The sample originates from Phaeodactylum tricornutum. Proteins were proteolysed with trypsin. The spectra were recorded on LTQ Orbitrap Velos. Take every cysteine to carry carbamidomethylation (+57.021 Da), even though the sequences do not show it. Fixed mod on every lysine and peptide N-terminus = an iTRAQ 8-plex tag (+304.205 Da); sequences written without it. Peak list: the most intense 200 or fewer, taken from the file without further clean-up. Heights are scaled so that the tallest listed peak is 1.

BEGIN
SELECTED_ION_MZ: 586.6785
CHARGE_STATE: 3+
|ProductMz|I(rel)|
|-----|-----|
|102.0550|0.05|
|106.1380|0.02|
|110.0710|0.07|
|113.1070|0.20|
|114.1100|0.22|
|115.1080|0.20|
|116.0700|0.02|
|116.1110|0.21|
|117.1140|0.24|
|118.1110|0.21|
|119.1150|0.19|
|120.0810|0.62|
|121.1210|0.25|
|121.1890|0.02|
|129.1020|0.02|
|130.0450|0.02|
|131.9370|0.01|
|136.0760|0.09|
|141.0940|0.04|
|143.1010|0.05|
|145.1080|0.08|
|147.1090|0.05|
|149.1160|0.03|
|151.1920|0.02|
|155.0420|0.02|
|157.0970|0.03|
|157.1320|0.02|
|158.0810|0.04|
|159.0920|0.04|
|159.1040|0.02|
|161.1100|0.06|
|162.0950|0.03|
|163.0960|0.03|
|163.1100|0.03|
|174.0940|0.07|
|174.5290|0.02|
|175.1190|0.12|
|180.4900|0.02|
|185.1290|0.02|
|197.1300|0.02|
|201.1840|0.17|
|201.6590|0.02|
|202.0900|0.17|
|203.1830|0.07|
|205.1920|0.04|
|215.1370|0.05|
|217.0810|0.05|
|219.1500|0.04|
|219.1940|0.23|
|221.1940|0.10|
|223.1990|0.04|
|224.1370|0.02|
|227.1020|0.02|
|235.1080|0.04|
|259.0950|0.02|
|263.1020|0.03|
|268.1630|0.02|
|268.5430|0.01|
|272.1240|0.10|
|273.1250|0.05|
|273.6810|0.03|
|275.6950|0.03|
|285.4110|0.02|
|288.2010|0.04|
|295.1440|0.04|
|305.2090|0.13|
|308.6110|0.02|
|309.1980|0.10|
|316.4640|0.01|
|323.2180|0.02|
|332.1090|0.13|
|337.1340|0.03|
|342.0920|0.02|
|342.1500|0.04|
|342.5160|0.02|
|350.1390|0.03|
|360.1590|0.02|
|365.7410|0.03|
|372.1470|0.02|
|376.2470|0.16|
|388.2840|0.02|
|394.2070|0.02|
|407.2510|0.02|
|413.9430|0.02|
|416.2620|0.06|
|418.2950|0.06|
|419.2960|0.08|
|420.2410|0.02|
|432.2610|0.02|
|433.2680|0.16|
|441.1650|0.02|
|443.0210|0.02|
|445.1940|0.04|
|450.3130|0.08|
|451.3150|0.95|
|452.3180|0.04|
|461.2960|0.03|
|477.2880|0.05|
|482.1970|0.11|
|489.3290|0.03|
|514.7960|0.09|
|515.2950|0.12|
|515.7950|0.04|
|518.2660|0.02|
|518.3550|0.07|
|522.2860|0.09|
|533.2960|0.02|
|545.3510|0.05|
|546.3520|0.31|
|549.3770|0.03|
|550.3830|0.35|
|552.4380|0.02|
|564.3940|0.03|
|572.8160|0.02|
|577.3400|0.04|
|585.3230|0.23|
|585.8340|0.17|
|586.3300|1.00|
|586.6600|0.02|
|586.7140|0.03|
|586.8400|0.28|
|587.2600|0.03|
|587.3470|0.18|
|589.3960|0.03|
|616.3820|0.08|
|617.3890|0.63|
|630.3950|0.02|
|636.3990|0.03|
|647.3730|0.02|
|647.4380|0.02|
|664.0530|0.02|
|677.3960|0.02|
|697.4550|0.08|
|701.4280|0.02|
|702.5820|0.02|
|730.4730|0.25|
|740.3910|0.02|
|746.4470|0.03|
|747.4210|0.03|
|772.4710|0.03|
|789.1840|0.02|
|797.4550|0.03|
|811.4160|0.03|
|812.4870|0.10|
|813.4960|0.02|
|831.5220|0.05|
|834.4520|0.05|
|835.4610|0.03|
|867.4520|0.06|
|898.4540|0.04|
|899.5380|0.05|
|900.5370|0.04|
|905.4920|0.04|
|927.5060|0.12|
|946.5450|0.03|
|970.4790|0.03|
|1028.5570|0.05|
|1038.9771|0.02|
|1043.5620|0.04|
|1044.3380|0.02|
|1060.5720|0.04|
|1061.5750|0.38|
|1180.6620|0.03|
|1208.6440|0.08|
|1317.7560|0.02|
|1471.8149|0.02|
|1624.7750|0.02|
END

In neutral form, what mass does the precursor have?
1757.014 Da, calculated as (m/z − 1.00728) × 3.

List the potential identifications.
AGIALTDDFVK - 99%

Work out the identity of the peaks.
reporter ion	113.1070
reporter ion	114.1100
reporter ion	115.1080
reporter ion	116.1110
reporter ion	117.1140
reporter ion	118.1110
reporter ion	119.1150
reporter ion	121.1210
IA-28 internal	157.1320
IA internal	185.1290
LT internal	215.1370
TD internal	217.0810
DF-28 internal	235.1080
DF internal	263.1020
y2^2	275.6950
whole tag	305.2090
TDD internal	332.1090
b1	376.2470
b2	433.2680
LTDD internal	445.1940
y1	451.3150
y1 isotope	452.3180
a3	518.3550
b3	546.3520
y2	550.3830
a4	589.3960
b4	617.3890
y3	697.4550
b5	730.4730
y4	812.4870
y4 isotope	813.4960
b6	831.5220
y5	927.5060
b7	946.5450
y6	1028.5570
b8-18	1043.5620
b8	1061.5750
b9	1208.6440